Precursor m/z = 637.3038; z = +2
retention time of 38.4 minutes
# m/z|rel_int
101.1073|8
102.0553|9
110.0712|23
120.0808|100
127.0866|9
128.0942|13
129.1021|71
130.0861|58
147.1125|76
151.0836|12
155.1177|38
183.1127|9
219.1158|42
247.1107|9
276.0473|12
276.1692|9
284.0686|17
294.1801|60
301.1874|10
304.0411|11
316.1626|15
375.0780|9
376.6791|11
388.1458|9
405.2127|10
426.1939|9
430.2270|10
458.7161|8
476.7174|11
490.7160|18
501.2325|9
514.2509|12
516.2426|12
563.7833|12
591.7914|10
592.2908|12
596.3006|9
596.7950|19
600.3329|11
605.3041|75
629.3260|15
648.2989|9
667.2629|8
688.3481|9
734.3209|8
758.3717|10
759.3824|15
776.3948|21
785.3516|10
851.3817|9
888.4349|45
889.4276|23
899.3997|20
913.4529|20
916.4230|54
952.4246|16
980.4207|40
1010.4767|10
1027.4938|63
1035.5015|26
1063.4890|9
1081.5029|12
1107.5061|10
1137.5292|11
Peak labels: nothing assigned
Proposed sequence: unassigned

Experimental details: The sample was obtained from Homo sapiens. The protease used was trypsin. Acquisition: HCD on Q Exactive.